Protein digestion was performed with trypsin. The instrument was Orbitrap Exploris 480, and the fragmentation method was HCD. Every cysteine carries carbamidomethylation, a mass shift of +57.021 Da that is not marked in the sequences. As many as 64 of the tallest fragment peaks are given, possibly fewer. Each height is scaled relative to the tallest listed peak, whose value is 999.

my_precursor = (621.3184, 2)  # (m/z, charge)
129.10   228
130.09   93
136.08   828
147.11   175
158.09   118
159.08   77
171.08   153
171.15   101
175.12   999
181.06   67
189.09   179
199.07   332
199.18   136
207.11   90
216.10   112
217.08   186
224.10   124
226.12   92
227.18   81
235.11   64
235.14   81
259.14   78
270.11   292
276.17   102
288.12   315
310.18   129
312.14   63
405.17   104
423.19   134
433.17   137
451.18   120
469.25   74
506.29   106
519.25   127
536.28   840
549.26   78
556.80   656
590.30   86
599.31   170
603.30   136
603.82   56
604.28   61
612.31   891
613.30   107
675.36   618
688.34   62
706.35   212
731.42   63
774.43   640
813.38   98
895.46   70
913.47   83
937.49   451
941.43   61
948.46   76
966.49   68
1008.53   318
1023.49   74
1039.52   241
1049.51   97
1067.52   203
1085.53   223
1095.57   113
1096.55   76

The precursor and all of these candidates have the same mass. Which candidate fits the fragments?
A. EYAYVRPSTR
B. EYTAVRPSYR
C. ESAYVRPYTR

C, ESAYVRPYTR.

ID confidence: confident
Peak assignments:
* 175.12 = y1
* 276.17 = y2
* 536.28 = y4
* 556.80 = y9++
* 217.08 = b2
* 288.12 = b3
* 451.18 = b4
* 706.35 = b6
* 1067.52 = b9
* 158.09 = y1-NH3
* 259.14 = y2-NH3
* 519.25 = y4-NH3
* 675.36 = y5-NH3
* 774.43 = y6-NH3
* 937.49 = y7-NH3
* 469.25 = y7-NH3++
* 1008.53 = y8-NH3
* 1095.57 = y9-NH3
* 199.07 = b2-H2O
* 270.11 = b3-H2O
* 433.17 = b4-H2O
* 688.34 = b6-H2O
* 948.46 = b8-H2O
* 1049.51 = b9-H2O
* 189.09 = a2
* 423.19 = a4
* 1039.52 = a9
* 612.31 = precursor-H2O++
* 159.08 = internal SA
* 207.11 = internal AY-CO
* 235.11 = internal AY
* 136.08 = immonium Y